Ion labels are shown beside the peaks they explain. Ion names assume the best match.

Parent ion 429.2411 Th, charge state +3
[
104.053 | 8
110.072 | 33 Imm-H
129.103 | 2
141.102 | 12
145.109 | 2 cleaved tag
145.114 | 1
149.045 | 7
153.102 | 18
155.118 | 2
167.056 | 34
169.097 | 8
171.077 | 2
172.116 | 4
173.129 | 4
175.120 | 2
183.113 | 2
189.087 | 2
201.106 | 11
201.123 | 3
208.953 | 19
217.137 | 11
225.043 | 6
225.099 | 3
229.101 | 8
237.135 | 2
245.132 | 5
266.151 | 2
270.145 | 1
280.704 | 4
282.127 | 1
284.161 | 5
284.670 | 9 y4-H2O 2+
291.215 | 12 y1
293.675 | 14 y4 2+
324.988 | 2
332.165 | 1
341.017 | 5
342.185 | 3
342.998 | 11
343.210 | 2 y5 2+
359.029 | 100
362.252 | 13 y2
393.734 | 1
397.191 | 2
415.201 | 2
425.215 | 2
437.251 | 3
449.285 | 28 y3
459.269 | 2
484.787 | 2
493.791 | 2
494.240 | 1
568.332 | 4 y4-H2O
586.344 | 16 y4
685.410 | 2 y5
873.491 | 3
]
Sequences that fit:
* (itraq4)-GAQEAVHSAK(itraq4): 99%
Modified residues: an iTRAQ 4-plex tag on the N-terminus and an iTRAQ 4-plex tag on K10; Elemental formula: C49[13C]6H92N16[15N]2O17; Precursor error: -1.2 ppm; Cleavages seen: 5 of 9; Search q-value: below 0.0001; Species: Mus musculus; Measured neutral mass: 1284.701 Da; Order not fixed by the main ion series: G1-A5

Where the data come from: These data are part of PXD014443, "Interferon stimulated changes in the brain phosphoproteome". Sample source (organism): Mus musculus. Recorded for this sample: material: primary astrocytes; extract: singly phosphorylated peptides; fraction: 2. The proteins had been digested by trypsin. MS used: Q Exactive.